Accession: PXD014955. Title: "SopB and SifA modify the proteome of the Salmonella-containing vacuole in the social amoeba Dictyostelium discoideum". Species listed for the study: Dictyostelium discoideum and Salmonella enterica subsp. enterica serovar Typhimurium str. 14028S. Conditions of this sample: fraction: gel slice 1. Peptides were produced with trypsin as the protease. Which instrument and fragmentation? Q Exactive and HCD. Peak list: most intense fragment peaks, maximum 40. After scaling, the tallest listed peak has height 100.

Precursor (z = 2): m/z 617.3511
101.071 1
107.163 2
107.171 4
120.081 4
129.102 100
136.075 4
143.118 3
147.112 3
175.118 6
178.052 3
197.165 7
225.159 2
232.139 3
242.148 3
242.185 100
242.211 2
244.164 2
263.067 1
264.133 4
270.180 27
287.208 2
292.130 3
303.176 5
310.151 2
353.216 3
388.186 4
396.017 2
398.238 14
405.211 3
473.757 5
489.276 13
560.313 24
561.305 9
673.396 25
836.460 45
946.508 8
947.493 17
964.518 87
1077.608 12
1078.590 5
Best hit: [+57.0215]-VIQYLASVAGR (80%); else something unlisted (20%)
Assignments: [(175.118, "y_1"), (232.139, "y_2"), (303.176, "y_3"), (489.276, "y_5"), (560.313, "y_6"), (673.396, "y_7"), (836.460, "y_8"), (964.518, "y_9"), (1077.608, "y_10"), (270.180, "b_2"), (398.238, "b_3"), (561.305, "b_4"), (946.508, "y_9-H2O"), (947.493, "y_9-NH3"), (473.757, "y_9-H2O++"), (129.102, "a_1"), (242.185, "a_2"), (242.148, "internal-IQ"), (264.133, "internal-QY-CO"), (292.130, "internal-QY"), (405.211, "internal-IQY"), (101.071, "immonium Q"), (136.075, "immonium Y")]